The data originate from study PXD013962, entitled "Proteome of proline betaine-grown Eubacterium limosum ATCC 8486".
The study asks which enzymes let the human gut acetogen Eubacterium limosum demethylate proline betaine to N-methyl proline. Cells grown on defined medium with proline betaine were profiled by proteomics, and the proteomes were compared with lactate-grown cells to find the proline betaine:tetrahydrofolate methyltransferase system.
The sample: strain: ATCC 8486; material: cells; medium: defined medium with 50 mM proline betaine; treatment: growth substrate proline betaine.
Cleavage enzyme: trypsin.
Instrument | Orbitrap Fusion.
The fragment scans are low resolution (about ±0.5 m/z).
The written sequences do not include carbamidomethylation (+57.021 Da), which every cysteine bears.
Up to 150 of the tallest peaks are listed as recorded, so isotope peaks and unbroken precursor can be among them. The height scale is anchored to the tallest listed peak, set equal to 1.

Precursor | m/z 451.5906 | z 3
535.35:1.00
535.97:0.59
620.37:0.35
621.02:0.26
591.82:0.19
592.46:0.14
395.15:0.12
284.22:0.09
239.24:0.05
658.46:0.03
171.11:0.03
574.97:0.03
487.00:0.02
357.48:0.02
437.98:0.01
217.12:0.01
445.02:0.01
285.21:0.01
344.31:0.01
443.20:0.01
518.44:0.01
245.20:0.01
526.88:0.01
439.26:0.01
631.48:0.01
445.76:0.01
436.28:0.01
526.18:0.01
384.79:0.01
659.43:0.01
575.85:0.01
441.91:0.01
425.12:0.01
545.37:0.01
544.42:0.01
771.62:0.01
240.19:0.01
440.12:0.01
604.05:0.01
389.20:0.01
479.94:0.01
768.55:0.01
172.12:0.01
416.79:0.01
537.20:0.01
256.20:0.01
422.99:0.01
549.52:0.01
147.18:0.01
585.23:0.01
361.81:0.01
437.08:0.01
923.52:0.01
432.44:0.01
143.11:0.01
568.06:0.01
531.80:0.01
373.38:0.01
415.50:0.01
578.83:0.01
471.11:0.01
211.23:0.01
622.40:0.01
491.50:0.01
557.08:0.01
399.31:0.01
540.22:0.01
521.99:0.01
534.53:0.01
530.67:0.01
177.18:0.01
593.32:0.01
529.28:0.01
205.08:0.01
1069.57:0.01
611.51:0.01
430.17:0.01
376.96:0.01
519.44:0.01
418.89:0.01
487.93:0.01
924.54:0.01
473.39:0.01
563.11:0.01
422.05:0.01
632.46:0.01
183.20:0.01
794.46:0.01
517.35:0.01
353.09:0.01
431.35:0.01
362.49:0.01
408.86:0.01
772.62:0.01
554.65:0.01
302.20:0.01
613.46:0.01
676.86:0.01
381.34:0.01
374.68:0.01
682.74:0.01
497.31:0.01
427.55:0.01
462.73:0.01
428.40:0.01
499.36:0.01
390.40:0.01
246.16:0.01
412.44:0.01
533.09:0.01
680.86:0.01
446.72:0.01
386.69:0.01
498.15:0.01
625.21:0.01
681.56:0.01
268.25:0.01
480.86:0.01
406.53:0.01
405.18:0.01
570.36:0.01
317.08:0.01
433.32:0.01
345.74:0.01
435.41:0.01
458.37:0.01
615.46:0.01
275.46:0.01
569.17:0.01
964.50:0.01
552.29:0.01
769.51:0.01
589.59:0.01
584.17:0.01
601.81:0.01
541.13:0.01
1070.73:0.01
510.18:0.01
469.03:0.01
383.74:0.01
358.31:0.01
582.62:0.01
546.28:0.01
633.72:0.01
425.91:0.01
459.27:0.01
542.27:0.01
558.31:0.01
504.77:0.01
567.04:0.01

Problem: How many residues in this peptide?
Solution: The peptide has 12 residues.

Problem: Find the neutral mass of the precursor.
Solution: The neutral mass is 1351.750 Da, from (m/z − 1.00728) × 3.

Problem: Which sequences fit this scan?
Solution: {"LGLPGFHLEIEK": "confident, 99%"}

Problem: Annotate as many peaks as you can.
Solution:
  171.11 b(2)
  284.22 b(3)
  357.48 y(9)^3
  395.15 y(10)^3
  487.00 y(8)^2
  535.35 y(9)^2
  591.82 y(10)^2
  620.37 y(11)^2